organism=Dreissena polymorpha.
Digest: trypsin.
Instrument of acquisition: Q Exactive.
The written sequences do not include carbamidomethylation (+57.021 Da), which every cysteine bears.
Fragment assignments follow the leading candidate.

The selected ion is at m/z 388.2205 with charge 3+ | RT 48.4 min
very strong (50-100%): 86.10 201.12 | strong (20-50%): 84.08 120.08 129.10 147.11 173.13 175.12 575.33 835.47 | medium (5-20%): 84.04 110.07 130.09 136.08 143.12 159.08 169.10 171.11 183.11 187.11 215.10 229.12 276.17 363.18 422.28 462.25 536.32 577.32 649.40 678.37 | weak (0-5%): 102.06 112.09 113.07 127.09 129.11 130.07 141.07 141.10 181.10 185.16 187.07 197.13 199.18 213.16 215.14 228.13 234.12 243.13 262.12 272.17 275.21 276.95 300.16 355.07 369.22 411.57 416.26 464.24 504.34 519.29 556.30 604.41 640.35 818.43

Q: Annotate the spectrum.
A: imm. E-H2O 84.04 | imm. K-NH3 84.08 | imm. L/I 86.10 | imm. E 102.06 | imm. F 120.08 | y1-H2O 129.10 | y1-NH3 130.09 | y1 147.11 | a2 187.11 | b2 215.10 | y2 275.21 | int. LGE 300.16 | y3 422.28 | y4-NH3 519.29 | y4 536.32 | y5 649.40 | y7-NH3 818.43 | y7 835.47

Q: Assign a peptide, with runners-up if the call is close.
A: VDLGEINFKK
Assignment confidence: almost certain

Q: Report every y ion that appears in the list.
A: y1, y2, y3, y4, y5 and y7.